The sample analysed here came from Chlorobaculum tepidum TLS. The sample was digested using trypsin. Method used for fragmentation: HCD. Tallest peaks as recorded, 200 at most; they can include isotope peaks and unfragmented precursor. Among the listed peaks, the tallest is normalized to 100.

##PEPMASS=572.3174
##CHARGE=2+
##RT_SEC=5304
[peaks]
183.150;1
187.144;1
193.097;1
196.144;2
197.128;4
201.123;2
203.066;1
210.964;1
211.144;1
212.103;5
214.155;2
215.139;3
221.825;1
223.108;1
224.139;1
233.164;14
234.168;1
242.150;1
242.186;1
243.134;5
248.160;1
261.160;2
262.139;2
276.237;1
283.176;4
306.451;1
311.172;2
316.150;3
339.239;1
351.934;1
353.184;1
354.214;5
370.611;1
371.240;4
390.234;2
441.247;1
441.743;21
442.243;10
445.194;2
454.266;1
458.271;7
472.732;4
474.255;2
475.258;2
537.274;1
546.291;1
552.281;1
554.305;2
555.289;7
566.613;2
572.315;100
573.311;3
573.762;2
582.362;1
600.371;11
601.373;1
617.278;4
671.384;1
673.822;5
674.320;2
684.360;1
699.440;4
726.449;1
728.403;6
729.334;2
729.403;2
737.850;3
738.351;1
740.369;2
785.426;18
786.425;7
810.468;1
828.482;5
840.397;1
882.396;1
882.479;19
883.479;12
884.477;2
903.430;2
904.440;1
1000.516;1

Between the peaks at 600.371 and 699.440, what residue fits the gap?
A gap of 99.069 fits valine (V), residue mass 99.068.

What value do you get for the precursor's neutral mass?
1142.620 Da [(m/z − 1.00728) × 2].

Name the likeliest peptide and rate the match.
SDIEVPLKDK
Certainty: very likely
Runners-up: none

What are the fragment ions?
{"262.139": "y2 +DK", "390.234": "y3 +K", "600.371": "y5 +PL", "699.440": "y6 +V", "828.482": "y7 +E", "203.066": "b2 +SD", "316.150": "b3 +I", "445.194": "b4 +E", "582.362": "y5-H2O", "810.468": "y7-H2O", "339.239": "internal PLK", "454.266": "internal PLKD", "601.373": "y5 isotope"}
Likely also present: FIPGGVNSPVR (2+, m/z 571.82): b2 261.160, y3 371.240, y4 458.271, y5 572.315, y6 671.384, y7 728.403, y8 785.426, y9 882.479